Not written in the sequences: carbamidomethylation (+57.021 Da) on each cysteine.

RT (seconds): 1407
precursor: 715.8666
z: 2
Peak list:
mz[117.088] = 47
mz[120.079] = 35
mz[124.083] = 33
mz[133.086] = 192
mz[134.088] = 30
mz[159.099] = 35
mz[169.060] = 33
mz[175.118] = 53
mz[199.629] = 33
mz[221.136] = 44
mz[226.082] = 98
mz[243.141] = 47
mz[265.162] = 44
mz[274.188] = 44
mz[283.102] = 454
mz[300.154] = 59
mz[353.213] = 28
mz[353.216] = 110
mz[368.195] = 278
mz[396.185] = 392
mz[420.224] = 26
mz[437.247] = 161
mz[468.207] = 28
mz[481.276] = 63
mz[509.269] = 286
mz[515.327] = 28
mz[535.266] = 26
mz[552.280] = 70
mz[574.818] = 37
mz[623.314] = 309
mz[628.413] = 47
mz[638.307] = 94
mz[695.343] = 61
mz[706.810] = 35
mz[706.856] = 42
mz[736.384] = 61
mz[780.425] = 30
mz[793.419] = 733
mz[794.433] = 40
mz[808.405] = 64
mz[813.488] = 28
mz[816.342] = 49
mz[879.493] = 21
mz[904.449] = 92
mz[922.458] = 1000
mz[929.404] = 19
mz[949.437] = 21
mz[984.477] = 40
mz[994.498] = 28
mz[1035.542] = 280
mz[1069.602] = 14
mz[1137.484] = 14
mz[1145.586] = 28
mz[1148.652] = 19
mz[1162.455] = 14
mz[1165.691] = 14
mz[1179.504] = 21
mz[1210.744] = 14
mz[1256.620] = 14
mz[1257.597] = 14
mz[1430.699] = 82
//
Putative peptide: AN[Ammonia-loss]GGLIEGIADYVR, favoured
Measured neutral mass: 1429.719 Da
What each peak is:
922.458 → y8+
793.419 → y7+
283.102 → b4+
396.185 → b5+
623.314 → y5+
509.269 → b6+
1035.542 → y9+
368.195 → a5+
437.247 → y3+
226.082 → b3+
638.307 → b7+
904.449 → y8-H2O+
552.280 → y4+
808.405 → b9+
481.276 → a6+
695.343 → b8+
300.154 → internal IEG
175.118 → y1+
274.188 → y2+
706.856 → p-H2O++
574.818 → y10++
169.060 → b2+
780.425 → a9+
994.498 → b11+
420.224 → y3-NH3+
1256.620 → b13+

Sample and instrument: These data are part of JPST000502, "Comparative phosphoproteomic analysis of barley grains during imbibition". Conditions of this sample: organism: Hordeum vulgare; strain: Golden Promise; material: embryo; extract: phosphopeptide enrichment (HAMMOC, titania). Digest: trypsin. The experiment used TripleTOF 5600 as its mass spectrometer.